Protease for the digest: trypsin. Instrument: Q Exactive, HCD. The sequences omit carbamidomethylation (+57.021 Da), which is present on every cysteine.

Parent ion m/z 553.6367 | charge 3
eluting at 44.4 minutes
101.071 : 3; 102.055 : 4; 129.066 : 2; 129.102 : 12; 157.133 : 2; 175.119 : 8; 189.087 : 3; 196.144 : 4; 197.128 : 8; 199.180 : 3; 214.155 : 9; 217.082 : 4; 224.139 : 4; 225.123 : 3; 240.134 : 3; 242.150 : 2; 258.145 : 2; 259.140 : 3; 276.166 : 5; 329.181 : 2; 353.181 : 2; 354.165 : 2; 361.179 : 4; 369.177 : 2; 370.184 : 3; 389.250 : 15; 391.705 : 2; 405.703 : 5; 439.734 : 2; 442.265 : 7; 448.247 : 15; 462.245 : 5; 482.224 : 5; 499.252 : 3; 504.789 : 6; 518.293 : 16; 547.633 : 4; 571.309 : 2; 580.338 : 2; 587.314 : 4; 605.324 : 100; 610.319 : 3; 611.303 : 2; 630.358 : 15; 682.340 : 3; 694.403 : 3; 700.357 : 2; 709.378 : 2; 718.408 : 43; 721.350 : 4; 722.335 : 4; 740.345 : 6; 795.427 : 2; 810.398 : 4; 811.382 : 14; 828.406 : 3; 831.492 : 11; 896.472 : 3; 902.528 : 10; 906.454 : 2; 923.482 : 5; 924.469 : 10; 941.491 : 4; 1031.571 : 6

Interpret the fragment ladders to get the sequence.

At charge 3+, a precursor m/z of 553.6367 gives a neutral mass of 1657.888 Da.

y fragments, read from the C-terminus, starting with one water and one proton (19.018):
y1 175.119: +156.101 = R
y2 276.166: +101.047 = T
y3 389.250: +113.084 = L/I
y4 518.293: +129.043 = perhaps E
y5 605.324: +87.031 = S
y6 718.408: +113.084 = L/I
y7 831.492: +113.084 = L/I
y8 902.528: +71.036 = A
y9 1031.571: +129.043 = E
Remainder from the last y ion to MH+: 627.32 = an unresolved gap

Start at 1.007 (a proton) and follow the b series from the N-terminus:
b2 242.150: +241.143 = a gap (could be L/I + Q, in either order)
b? 828.406: +586.256 = an unresolved gap
b? 941.491: +113.085 = L/I

Joining the ladders at b 242.150 and y 1031.571: 386.18 = an unresolved gap

Partial sequence: [241.143 Da][386.18 Da]EALLS[129.043 Da]LTR. Leu and Ile weigh the same, so both are written L.

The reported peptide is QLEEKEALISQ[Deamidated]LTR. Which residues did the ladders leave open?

The gap of 241.143 is QL, calculated 241.143.
The gap of 386.18 is EEK, calculated 386.180.
The gap of 129.043 is Q[Deamidated], calculated 129.043.
Total: 1657.889 Da calculated, 1657.888 Da from the precursor.

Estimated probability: 0.99
Assigned peaks:
101.071 → a1
102.055 → Imm-E
175.119 → y1
189.087 → internal SQ[Deamidated]-CO
214.155 → a2
217.082 → internal SQ[Deamidated]
224.139 → b2-H2O
225.123 → b2-NH3
240.134 → internal EK-H2O
242.150 → b2
258.145 → internal EK
259.140 → y2-NH3
276.166 → y2
329.181 → internal KEA
353.181 → b3-H2O
354.165 → b3-NH3
370.184 → b6-H2O^2+
389.250 → y3
405.703 → b7-H2O^2+
442.265 → internal KEAL
462.245 → b8-H2O^2+
482.224 → b4-H2O
518.293 → y4
547.633 → parent-H2O^3+
571.309 → b10^2+
580.338 → y10^2+
587.314 → y5-H2O
605.324 → y5
610.319 → b5-H2O
611.303 → b5-NH3
709.378 → y12^2+
718.408 → y6
740.345 → b6-NH3
810.398 → b7-H2O
811.382 → b7-NH3
828.406 → b7
831.492 → y7
902.528 → y8
923.482 → b8-H2O
924.469 → b8-NH3
941.491 → b8
1031.571 → y9